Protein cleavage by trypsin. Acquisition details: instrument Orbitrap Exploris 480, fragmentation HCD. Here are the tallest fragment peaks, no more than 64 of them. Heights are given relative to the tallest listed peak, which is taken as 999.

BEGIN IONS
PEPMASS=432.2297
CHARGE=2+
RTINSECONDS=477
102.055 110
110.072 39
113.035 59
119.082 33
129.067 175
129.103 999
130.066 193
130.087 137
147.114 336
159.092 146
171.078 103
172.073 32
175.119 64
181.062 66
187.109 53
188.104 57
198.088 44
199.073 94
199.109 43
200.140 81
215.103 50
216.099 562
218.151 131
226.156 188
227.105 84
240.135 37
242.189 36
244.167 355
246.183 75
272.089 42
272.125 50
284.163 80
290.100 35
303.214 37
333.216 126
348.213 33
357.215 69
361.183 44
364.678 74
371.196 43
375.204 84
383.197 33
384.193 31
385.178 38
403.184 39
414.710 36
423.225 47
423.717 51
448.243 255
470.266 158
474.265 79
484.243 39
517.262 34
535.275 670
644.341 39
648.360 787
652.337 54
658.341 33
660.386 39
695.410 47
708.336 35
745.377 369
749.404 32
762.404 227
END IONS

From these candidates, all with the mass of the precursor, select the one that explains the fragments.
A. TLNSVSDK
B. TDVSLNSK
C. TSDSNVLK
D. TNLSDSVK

D, peptide TNLSDSVK.

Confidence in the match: confident
Labelled peaks: 129.103: y1-H2O; 648.360: y6; 535.275: y5; 216.099: b2; 745.377: y7-NH3; 147.114: y1; 448.243: y4; 762.404: y7; 130.087: y1-NH3; 333.216: y3; 199.073: b2-NH3; 246.183: y2; 188.104: a2; 187.109: internal SV; 423.717: p-NH3^2; 423.225: p-H2O^2; 198.088: b2-H2O; 272.089: internal SDS-H2O; 403.184: internal LSDS; 290.100: internal SDS; 517.262: y5-H2O